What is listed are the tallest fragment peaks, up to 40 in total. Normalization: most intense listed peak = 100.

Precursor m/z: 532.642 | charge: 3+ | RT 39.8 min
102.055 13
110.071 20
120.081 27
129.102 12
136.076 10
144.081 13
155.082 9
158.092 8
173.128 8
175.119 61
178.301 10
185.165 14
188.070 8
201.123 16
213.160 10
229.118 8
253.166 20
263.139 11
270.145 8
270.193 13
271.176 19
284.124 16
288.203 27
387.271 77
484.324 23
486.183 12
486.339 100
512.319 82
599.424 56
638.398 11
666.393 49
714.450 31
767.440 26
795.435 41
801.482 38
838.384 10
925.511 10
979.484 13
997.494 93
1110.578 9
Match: LRLEPGESDLVVLR
Confidence in the match: very strong, 99%
Theoretical neutral mass: 1594.9043 Da
Cleavages seen: 10 of 13
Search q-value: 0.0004
Taxon: Scylla paramamosain
Measured neutral mass: 1594.904 Da
Order not shown by the fragments: L1-R2, L3-E4, P5-G6
Peak identities: 175.119 is y1 +R, 288.203 is y2 +L, 387.271 is y3 +V, 486.339 is y4 +V, 599.424 is y5 +L, 714.450 is y6 +D, 801.482 is y7 +S, 270.193 is b2 +LR, 512.319 is b4 +LE, 666.393 is b6 +PG, 795.435 is b7 +E, 997.494 is b9 +SD, 1110.578 is b10 +L, 158.092 is y1-NH3, 271.176 is y2-NH3, 253.166 is b2-NH3, 979.484 is b9-H2O, 484.324 is a4, 638.398 is a6, 767.440 is a7, 155.082 is internal PG, 185.165 is internal LV-CO, 201.123 is internal DL-CO, 213.160 is internal LV, 229.118 is internal DL, 284.124 is internal EPG, 486.183 is internal PGESD, 102.055 is imm E

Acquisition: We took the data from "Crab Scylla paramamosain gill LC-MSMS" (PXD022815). The specimen is from Scylla paramamosain. The protease used was trypsin. Peptides were fragmented with HCD and the spectra were recorded on Orbitrap Fusion Lumos.